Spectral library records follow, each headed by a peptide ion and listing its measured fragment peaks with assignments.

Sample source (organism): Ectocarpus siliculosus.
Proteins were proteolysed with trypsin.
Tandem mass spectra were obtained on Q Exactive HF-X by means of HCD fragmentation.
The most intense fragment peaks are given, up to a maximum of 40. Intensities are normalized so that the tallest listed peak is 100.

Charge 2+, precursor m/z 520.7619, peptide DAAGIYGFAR
<peaks>
- 187.072 (100) = b2
- 613.310 (75) = y5
- 159.077 (69) = a2
- 86.097 (61) = imm(L/I)
- 202.108 (46)
- 315.130 (46) = b4
- 123.117 (41)
- 783.415 (40) = y7
- 450.246 (30) = y4
- 136.076 (28) = imm(Y)
- 299.062 (25)
- 258.109 (23) = b3
- 175.119 (21) = y1
- 284.683 (20)
- 120.081 (19) = imm(F)
- 854.452 (18) = y8
- 143.094 (16)
- 84.081 (14)
- 72.082 (14)
- 216.123 (14)
- 167.056 (14)
- 129.103 (13)
- 485.286 (13)
- 184.134 (12)
- 284.186 (12)
- 228.099 (11)
- 301.059 (11)
- 110.072 (10)
- 81.071 (10)
- 143.118 (10)
- 726.394 (9) = y6
- 102.055 (9)
- 213.087 (8)
- 147.113 (8)
- 499.277 (8)
- 149.045 (8)
- 84.045 (6)
- 141.066 (6)
- 245.150 (6)
- 242.151 (6) = internal AGI
</peaks>
Conf.: near certain

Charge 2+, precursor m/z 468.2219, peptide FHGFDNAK
<peaks>
- 394.688 (100) = y7^2
- 285.135 (80) = b2
- 129.102 (70) = y1-18
- 651.309 (60) = y6
- 147.113 (56) = y1
- 110.072 (49) = imm(H)
- 86.097 (39)
- 84.081 (39) = imm(K-17)
- 72.082 (38)
- 257.140 (36) = a2
- 268.108 (35)
- 166.061 (35)
- 130.086 (31) = y1-17
- 459.781 (31)
- 354.692 (29)
- 70.066 (29)
- 120.081 (27) = imm(F)
- 218.150 (24) = y2
- 450.702 (22)
- 460.272 (22)
- 175.119 (21)
- 115.087 (20)
- 143.082 (19)
- 542.305 (19)
- 214.155 (18)
- 102.055 (18)
- 244.165 (16)
- 104.053 (15)
- 212.118 (15)
- 567.320 (14)
- 596.353 (14)
- 197.128 (13)
- 695.419 (13)
- 332.192 (13) = y3
- 136.076 (13)
- 320.182 (12)
- 167.081 (12)
- 459.257 (11)
- 139.087 (10)
- 226.155 (10)
</peaks>
Conf.: near certain